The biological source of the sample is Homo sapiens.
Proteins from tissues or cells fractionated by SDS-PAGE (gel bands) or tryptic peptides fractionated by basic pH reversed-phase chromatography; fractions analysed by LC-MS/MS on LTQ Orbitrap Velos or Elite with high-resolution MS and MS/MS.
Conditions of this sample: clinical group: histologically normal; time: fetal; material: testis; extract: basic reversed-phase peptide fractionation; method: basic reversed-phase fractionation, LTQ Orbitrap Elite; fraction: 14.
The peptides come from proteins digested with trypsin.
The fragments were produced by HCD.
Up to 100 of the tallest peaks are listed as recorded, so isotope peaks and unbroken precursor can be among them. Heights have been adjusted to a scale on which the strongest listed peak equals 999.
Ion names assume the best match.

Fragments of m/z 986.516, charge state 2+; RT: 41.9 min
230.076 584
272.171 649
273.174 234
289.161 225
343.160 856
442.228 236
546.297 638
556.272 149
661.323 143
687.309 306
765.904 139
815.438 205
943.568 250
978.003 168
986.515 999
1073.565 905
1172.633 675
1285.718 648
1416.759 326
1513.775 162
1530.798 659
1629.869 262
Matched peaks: y2 +NR at 289.161; y4 +KE at 546.297; y5 +D at 661.323; y9 at 1073.565; y10 +V at 1172.633; y11 +L at 1285.718; y12 +M at 1416.759; y13 +N at 1530.798; y13^2 at 765.904; y14 +V at 1629.869; y14^2 at 815.438; b2 +ND at 230.076; b3 +I at 343.160; b4 +V at 442.228; b5 +N at 556.272; b6 +M at 687.309; y13-NH3 at 1513.775; parent-NH3^2 at 978.003; parent^2 at 986.515
ID: NDIVNMLVGNKIDKENR [99%]
Formula: C82H142N26O28S
Backbone bonds with an ion: 10 of 16
Protein: Ras-related protein Rab-18 (RAB18, Q9NP72)
Species: Homo sapiens
Precursor neutral mass: 1971.017 Da